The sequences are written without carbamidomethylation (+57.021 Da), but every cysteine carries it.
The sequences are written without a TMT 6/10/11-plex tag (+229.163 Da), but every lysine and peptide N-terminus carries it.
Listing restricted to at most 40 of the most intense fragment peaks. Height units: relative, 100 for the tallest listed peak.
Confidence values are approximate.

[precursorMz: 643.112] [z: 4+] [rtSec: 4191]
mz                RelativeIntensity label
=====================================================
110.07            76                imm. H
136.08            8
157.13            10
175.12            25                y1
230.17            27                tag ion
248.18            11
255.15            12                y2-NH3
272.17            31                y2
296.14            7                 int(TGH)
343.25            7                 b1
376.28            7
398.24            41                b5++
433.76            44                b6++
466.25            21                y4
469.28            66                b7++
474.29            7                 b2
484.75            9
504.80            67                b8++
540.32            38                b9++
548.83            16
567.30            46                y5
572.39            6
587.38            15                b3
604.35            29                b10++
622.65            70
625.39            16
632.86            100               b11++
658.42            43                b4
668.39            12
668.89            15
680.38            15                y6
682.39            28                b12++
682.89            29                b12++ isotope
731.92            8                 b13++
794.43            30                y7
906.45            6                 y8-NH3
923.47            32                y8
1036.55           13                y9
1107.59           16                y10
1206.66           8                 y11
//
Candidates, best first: {"LMLAHAAAAQGVVAIENITGHPR": "99%"}
Mods: only the fixed ones; Theoretical neutral mass: 2568.4162 Da; Share of listed intensity explained: 83%; Bond coverage: 21 of 22; Observed mass: 2568.419 Da; Stretches of unproven order: G20-H21

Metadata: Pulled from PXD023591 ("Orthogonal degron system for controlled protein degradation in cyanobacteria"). Material from Synechococcus elongatus PCC 7942 = FACHB-805 was analysed. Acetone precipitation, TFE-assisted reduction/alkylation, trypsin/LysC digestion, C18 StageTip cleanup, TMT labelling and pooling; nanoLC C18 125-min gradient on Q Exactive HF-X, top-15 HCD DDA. Conditions of this sample: strain: PCC 7942; method: TMT labelling, nanoLC-MS/MS Q Exactive HF-X, HCD DDA; mixed conditions: uninduced, 2 h induced, 4 h induced degron system (3 replicates each). Enzymatic digestion was performed using trypsin.